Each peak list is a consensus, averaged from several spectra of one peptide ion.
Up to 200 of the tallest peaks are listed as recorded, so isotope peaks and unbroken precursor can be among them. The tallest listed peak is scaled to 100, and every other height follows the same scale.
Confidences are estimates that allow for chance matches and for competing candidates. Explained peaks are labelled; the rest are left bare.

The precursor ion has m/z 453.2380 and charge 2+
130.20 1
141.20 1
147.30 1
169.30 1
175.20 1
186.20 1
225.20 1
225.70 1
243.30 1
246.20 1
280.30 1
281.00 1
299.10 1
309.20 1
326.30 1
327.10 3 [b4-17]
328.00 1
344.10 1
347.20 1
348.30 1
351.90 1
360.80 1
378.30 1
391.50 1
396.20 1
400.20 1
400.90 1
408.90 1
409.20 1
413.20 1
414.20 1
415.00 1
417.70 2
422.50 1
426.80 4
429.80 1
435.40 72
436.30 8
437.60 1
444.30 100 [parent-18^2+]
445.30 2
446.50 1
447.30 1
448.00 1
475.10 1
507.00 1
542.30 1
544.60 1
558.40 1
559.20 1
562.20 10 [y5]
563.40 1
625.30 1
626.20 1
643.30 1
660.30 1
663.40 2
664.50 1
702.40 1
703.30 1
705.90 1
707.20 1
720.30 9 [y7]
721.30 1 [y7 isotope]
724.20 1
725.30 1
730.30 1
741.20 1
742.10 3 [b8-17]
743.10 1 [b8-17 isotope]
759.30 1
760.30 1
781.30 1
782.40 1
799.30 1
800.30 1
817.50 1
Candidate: ANGTSQTVK
Confidence in the match: 0.99
Formula: C36H64N12O15 | Share of listed intensity explained: 50% | Species: Escherichia coli

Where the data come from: The sample material stems from Escherichia coli. Peptide fragmentation: CID. The fragment scans are low resolution (about ±0.5 m/z).